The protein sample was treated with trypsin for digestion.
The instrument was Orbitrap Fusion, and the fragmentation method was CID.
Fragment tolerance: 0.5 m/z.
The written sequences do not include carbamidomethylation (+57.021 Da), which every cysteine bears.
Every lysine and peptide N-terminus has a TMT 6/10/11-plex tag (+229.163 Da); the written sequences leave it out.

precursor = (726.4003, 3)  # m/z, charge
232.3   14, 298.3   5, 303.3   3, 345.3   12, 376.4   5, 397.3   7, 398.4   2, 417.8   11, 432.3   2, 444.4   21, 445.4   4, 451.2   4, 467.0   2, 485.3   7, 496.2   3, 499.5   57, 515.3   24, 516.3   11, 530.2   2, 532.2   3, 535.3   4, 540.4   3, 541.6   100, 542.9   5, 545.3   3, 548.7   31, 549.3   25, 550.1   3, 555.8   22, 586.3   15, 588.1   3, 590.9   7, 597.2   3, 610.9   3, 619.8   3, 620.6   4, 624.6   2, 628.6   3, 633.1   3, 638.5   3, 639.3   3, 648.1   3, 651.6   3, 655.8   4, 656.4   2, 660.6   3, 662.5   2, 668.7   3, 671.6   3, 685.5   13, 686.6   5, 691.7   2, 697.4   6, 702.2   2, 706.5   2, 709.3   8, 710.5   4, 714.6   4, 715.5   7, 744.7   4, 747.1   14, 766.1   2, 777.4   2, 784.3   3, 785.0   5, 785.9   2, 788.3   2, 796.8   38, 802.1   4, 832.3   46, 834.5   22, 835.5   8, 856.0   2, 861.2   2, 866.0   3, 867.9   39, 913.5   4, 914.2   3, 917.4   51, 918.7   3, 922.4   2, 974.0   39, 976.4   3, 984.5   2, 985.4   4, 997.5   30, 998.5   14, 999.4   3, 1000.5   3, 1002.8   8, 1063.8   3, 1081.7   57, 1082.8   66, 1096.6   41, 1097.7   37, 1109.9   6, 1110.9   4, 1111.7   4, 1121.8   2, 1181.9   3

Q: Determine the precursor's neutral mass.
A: The m/z less the proton mass (1.00728), all multiplied by 3, is 2176.179 Da.

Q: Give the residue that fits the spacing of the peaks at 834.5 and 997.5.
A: The peaks are 163.0 apart, matching tyrosine (Y) with residue mass 163.1.

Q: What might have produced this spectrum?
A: TPGYEGYVPAEVVAAVLGR (near certain)

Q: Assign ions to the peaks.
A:
y_2	232.3
a_1	303.3
y_3	345.3
b_6++	417.8
y_4	444.4
y_4 M+1	445.4
b_3	485.3
b_7++	499.5
y_5	515.3
y_5 M+1	516.3
y_11++	541.6
y_6	586.3
y_12++	590.9
y_7	685.5
y_7 M+1	686.6
b_12++	747.1
b_5	777.4
b_13++	796.8
b_14++	832.3
b_6	834.5
b_6 M+1	835.5
b_15++	867.9
y_9	913.5
b_16++	917.4
y_10	984.5
b_7	997.5
b_7 M+1	998.5
y_11	1081.7
b_8	1096.6

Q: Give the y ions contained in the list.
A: y2, y3, y4, y5, y6, y7, y9, y10, y11 and y12.